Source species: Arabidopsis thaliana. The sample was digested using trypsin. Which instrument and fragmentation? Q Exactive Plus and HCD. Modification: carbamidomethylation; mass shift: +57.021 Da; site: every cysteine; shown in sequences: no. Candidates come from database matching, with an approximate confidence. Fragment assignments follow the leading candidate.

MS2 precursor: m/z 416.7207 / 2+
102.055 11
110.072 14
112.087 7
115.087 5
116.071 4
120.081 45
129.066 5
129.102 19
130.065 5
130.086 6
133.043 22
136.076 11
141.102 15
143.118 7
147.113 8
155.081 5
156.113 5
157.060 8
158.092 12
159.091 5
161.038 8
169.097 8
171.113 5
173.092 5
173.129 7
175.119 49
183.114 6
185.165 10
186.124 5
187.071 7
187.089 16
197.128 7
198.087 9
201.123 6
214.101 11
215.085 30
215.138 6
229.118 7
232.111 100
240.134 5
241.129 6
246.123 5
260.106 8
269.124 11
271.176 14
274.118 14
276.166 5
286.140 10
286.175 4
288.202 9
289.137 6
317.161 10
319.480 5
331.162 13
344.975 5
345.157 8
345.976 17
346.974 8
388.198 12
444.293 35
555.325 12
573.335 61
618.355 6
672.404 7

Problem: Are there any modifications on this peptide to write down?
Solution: None to report.

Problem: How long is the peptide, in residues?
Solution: The peptide has 7 residues.

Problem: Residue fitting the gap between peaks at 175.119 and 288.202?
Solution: It works out to 113.083, which fits leucine or isoleucine (L/I) (residue mass 113.084).

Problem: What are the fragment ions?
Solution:
- 175.119: y1
- 288.202: y2
- 444.293: y4
- 573.335: y5
- 672.404: y6
- 260.106: b2
- 158.092: y1-17
- 271.176: y2-17
- 555.325: y5-18
- 133.043: a1
- 232.111: a2
- 187.071: internal-EG
- 201.123: internal-VE-28
- 229.118: internal-VE
- 286.140: internal-VEG
- 102.055: E immonium
- 112.087: R-17 immonium

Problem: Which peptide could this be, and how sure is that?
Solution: CVEGVLR
ID confidence: secure

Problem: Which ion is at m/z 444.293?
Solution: Peak at m/z 444.293, assigned y4: the last 4 residues (GVLR), charge 1+.